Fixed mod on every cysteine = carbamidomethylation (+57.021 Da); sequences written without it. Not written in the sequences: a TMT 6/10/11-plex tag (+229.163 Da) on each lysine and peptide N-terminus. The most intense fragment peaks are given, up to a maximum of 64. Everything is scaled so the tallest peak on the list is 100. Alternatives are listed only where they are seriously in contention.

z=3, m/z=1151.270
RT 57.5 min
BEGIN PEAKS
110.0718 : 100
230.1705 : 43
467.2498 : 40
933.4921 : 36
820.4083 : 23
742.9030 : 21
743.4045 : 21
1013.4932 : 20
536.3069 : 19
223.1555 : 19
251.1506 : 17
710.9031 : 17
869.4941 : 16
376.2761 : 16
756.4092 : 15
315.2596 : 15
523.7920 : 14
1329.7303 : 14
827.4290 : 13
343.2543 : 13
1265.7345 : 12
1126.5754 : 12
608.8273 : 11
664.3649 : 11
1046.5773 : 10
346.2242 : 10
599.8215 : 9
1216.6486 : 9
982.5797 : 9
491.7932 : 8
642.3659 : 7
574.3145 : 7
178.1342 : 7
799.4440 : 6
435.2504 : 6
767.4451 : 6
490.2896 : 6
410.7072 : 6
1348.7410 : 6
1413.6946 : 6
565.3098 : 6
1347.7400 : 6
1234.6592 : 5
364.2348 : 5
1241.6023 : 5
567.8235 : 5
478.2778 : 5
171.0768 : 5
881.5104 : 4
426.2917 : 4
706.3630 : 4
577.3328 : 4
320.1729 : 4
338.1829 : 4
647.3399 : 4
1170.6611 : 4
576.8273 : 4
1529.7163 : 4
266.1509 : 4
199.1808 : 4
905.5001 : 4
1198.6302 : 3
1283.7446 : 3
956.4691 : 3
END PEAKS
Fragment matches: 376.2761 -> y1 +K, 536.3069 -> y2 +C, 664.3649 -> y3 +Q, 827.4290 -> y4 +Y, 956.4691 -> y5 +E, 1013.4932 -> y6 +G, 1126.5754 -> y7 +I, 1241.6023 -> y8 +D, 1413.6946 -> y10 +TA, 343.2543 -> b1 +I, 490.2896 -> b2 +M(+15.99), 706.3630 -> b4 +SE, 820.4083 -> b5 +N, 933.4921 -> b6 +L, 1046.5773 -> b7 +L, 1234.6592 -> b9 +TS, 1347.7400 -> b10 +I, 742.9030 -> b11++ +H, 799.4440 -> b12++ +I, 647.3399 -> y3-NH3, 426.2917 -> b2-CH4SO, 642.3659 -> b4-CH4SO, 756.4092 -> b5-CH4SO, 869.4941 -> b6-CH4SO, 982.5797 -> b7-CH4SO, 1170.6611 -> b9-CH4SO, 1216.6486 -> b9-H2O, 1283.7446 -> b10-CH4SO, 1329.7303 -> b10-H2O, 315.2596 -> a1, 905.5001 -> a6, 223.1555 -> internal IH-CO, 251.1506 -> internal IH, 320.1729 -> internal SIH-H2O, 338.1829 -> internal SIH, 364.2348 -> internal IHI, 478.2778 -> internal HILN, 110.0718 -> Imm-H, 230.1705 -> tag ion, 743.4045 -> b11++ 13C, 1348.7410 -> b10 13C
Match: IM(+15.99)SENLLTSIHILNVDTADIGEYQCK, near certain
Modifications: oxidation on M2; Formula: C144[13C]8H249N35[15N]2O49S2; Theoretical neutral mass: 3450.7780 Da; Share of listed intensity explained: 74%; Backbone bonds with an ion: 19 of 25; From protein: Titin (Ttn, A2ASS6); Location: 8335-8360; Precursor neutral mass: 3450.788 Da; Order not fixed by the main ion series: S3-E4, T8-S9, L13-D16, T17-A18

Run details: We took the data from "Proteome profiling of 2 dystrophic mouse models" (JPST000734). The sample under study is from Mus musculus. Sample conditions: strain: C57BL/6 background; material: tibialis anterior muscle; health: mixed: healthy and Duchenne muscular dystrophy models; multiplexed genotypes: wild type, mdx, mdx52 (3 mice each); fraction: IEF fraction 40. enzyme=trypsin. Instrument: Q Exactive (fragmentation by HCD).